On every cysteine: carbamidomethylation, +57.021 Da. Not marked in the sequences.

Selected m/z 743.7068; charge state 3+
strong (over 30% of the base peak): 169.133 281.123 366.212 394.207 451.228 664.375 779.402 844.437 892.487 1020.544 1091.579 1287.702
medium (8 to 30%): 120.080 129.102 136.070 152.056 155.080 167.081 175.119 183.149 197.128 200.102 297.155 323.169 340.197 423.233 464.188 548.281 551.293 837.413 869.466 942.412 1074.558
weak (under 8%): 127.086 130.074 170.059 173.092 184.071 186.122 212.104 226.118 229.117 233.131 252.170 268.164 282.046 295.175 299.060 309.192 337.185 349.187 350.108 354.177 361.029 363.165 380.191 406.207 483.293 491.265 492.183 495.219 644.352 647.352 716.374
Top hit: GGS(ph)PLPGPAQPVAQLDLQTFR
Match probability: 0.99
Other candidates: none close
Mass error: -0.2 ppm | Explained intensity: 82% | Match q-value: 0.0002 | From protein: Cyclin-O (CCNO, P22674) | Position in protein: 79-99 | Measured neutral mass: 2228.099 Da
Explained peaks:
m/z 120.08: Imm-F
m/z 127.09: int(PG-CO)
m/z 155.08: int(PG)
m/z 169.13: int(PV-CO)
m/z 175.12: y1
m/z 184.07: b3-H3PO4
m/z 197.13: int(PV)
m/z 200.10: int(AQ)
m/z 226.12: int(QP)
m/z 229.12: int(LD)
m/z 268.16: int(LPG)
m/z 281.12: b4-H3PO4
m/z 282.05: b3
m/z 297.16: int(PAQ)
m/z 323.17: int(PGPA)
m/z 354.18: int(GPAQ)
m/z 394.21: b5-H3PO4
m/z 406.21: y3-NH3
m/z 423.23: y3
m/z 451.23: int(PGPAQ)
m/z 464.19: a5
m/z 491.27: b6-H3PO4
m/z 492.18: b5
m/z 548.28: b7-H3PO4
m/z 551.29: y4
m/z 644.35: y11++
m/z 647.35: y5-NH3
m/z 664.38: y5
m/z 716.37: b9-H3PO4
m/z 779.40: y6
m/z 844.44: b10-H3PO4
m/z 869.47: y16++
m/z 892.49: y7
m/z 942.41: b10
m/z 1020.54: y8
m/z 1074.56: y9-NH3
m/z 1091.58: y9
m/z 1287.70: y11

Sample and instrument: The origin of the sample is Homo sapiens. Conditions of this sample: material: cancer cell line. The digest was prepared with trypsin. Source instrument: Q Exactive Plus.